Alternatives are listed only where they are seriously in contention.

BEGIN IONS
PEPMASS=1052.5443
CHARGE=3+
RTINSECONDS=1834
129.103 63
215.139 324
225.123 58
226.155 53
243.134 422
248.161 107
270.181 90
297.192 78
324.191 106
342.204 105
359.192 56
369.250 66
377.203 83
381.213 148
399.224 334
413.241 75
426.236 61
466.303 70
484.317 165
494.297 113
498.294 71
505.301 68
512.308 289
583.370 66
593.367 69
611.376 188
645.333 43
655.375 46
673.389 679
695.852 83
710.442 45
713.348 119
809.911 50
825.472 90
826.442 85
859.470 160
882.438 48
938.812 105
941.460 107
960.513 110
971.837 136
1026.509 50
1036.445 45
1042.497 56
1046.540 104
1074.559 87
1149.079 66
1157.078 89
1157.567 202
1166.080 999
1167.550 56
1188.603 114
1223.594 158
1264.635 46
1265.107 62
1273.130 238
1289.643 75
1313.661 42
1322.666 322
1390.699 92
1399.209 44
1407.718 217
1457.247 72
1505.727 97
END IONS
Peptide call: ELVGIVVDPKAETADIDTTNNTWPAKETK
Confidence: almost certain
Elemental formula: C138H223N35O49 | Theoretical neutral mass: 3154.6034 Da | Precursor mass error: +2.4 ppm | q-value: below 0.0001 | From protein: Putative aminopeptidase (Celly_0601, F0RAP3) | Location: 729-757 | Organism: Cellulophaga lytica | Neutral mass: 3154.611 Da
Matched peaks: 129.103 y1-H2O, 215.139 a2, 225.123 b2-H2O, 226.155 internal PK, 243.134 b2, 248.161 y2, 270.181 internal LVG, 297.192 internal PKA, 324.191 b3-H2O, 342.204 b3, 359.192 y3-H2O, 369.250 internal VGIV, 377.203 y3, 381.213 b4-H2O, 399.224 b4, 426.236 internal PKAE, 484.317 a5, 494.297 b5-H2O, 505.301 y4, 512.308 b5, 593.367 b6-H2O, 611.376 b6, 645.333 y11++, 655.375 y6-H2O, 673.389 y6, 695.852 y12++, 710.442 b7, 809.911 y14++, 825.472 b8, 859.470 y7, 938.812 y26+++, 960.513 y8, 971.837 y27+++, 1046.540 parent-H2O+++, 1074.559 y9, 1149.079 b22++, 1157.078 y21-H2O++, 1157.567 y21-NH3++, 1166.080 y21++, 1188.603 y10, 1223.594 y22++, 1273.130 y23++, 1289.643 y11, 1313.661 y24-H2O++, 1322.666 y24++, 1390.699 y12, 1399.209 y26-NH3++, 1407.718 y26++, 1457.247 y27++, 1505.727 y13

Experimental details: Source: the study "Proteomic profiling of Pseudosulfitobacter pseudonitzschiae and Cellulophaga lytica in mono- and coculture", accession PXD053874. The study covers Cellulophaga lytica and Pseudosulfitobacter pseudonitzschiae. Sample conditions: material: cells from agar colonies; medium: RMAR agar (1.2% agar). The protease here was trypsin. The instrument in this experiment was Orbitrap Exploris 480; ions were fragmented by HCD.